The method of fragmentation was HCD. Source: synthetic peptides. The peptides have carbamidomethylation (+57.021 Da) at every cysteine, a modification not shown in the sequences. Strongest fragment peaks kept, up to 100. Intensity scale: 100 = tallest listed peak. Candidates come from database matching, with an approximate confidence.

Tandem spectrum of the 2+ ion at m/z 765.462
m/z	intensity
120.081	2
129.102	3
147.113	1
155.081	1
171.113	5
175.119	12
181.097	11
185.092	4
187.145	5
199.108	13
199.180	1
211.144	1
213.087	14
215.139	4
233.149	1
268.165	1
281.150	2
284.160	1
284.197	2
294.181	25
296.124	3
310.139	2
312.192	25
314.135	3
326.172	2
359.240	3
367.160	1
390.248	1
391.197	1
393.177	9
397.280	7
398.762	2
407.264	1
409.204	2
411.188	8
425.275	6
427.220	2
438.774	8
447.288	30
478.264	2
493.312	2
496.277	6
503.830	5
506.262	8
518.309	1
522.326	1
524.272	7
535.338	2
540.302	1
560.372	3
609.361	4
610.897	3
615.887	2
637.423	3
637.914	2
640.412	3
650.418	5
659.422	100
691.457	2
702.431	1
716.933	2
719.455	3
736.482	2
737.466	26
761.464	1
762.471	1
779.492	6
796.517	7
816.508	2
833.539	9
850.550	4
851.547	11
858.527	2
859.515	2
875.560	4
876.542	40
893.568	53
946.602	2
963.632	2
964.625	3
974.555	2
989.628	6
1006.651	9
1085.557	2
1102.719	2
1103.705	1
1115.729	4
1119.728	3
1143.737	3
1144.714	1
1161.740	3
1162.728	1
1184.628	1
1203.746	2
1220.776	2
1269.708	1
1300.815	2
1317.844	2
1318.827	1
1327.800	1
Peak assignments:
- 175.119: y1
- 359.240: y3
- 796.517: y7
- 398.762: y7^2+
- 893.568: y8
- 447.288: y8^2+
- 1006.651: y9
- 503.830: y9^2+
- 1119.728: y10
- 560.372: y10^2+
- 1220.776: y11
- 610.897: y11^2+
- 1317.844: y12
- 659.422: y12^2+
- 716.933: y13^2+
- 213.087: b2
- 310.139: b3
- 411.188: b4
- 524.272: b5
- 779.492: y7-NH3
- 390.248: y7-NH3^2+
- 876.542: y8-NH3
- 438.774: y8-NH3^2+
- 989.628: y9-NH3
- 1102.719: y10-NH3
- 1300.815: y12-NH3
- 650.418: y12-H2O^2+
- 393.177: b4-H2O
- 506.262: b5-H2O
- 185.092: a2
- 496.277: a5
- 171.113: PT-CO internal
- 181.097: PT-H2O internal
- 187.145: TL-CO internal
- 199.108: PT internal
- 211.144: LP internal
- 215.139: TL internal
- 294.181: PTL-H2O internal
- 296.124: DPT-H2O internal
- 312.192: PTL internal
- 314.135: DPT internal
- 425.275: PTLL internal
- 427.220: DPTL internal
- 522.326: PTLLP internal
- 535.338: PPALR internal
Peptide matches:
#1 PDPTLLPPALRALR (0.99)
Elemental formula: C70H120N20O18
Share of listed intensity explained: 76%
Neutral mass: 1528.909 Da
Residues whose order the peaks leave open: P8-R11, A12-L13